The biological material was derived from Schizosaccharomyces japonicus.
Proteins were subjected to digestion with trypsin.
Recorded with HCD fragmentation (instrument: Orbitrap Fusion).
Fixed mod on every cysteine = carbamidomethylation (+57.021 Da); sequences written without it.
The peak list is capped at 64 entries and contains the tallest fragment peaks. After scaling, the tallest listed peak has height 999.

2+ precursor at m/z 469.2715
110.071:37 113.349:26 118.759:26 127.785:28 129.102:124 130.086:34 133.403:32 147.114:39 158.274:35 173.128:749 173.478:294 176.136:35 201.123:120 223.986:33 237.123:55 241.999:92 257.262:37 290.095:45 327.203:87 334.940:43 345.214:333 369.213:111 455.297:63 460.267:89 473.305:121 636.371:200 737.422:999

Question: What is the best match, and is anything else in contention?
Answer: SITYKPTK
Certainty: high

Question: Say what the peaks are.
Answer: 147.114 y1 +K, 345.214 y3 +PT, 473.305 y4 +K, 636.371 y5 +Y, 737.422 y6 +T, 369.213 y6++, 201.123 b2 +SI, 129.102 y1-H2O, 130.086 y1-NH3, 327.203 y3-H2O, 455.297 y4-H2O, 173.128 a2, 460.267 parent-H2O++

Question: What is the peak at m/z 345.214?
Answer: m/z 345.214 is y3: the last 3 residues (PTK), charge 1+.

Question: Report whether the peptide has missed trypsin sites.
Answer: No.